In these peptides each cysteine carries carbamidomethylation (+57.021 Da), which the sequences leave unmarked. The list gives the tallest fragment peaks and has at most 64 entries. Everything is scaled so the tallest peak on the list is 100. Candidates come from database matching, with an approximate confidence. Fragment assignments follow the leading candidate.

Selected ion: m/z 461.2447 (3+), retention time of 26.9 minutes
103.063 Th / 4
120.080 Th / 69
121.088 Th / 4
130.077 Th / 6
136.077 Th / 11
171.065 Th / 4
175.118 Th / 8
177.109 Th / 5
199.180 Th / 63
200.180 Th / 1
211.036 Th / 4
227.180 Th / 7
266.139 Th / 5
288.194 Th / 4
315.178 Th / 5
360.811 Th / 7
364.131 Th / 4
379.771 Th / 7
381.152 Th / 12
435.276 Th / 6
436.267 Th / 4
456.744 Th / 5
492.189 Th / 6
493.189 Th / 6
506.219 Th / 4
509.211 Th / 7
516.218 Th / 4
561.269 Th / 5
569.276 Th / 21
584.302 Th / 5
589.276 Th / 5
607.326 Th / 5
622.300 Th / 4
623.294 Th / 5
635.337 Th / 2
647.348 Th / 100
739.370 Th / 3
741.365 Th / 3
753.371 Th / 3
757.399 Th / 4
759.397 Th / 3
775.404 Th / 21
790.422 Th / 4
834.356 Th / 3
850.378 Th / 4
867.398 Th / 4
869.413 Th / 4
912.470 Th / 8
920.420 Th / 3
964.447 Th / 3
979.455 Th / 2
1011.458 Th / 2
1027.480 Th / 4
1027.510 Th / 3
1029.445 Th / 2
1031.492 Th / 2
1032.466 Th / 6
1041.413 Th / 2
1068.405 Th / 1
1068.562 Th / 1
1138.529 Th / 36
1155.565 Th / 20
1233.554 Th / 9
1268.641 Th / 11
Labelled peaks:
647.348 → y5
120.080 → imm F
199.180 → a2
1138.529 → y9-NH3
775.404 → y6
569.276 → y9-H2O^2+
1155.565 → y9
381.152 → int. QDH
1268.641 → y10
175.118 → y1
912.470 → y7
227.180 → b2
509.211 → int. QDHQ
435.276 → y3
456.744 → y7^2+
315.178 → y5-H2O^2+
607.326 → b5
757.399 → y6-H2O
1027.510 → y8
Candidate sequences:
1) LIQDHQPDFLR (99%)
PTMs: none
Monoisotopic mass: 1380.7150 Da
Intensity explained: 68%
Cleavages seen: 8 of 10
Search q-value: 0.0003
Observed mass: 1380.712 Da
Stretches of unproven order: P7-D8, F9-L10

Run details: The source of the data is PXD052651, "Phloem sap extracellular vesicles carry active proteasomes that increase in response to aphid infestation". The analysed material came from Cucumis melo var. momordica. Phloem sap EVs purified, processed by automated SP3 on carboxylate magnetic beads, trypsin digested; nanoLC C18 60 min gradient on TripleTOF 6600plus, data-dependent acquisition. Sample details: material: phloem sap extracellular vesicles. The peptides result from digestion with trypsin. Analysis was carried out on TripleTOF 5600.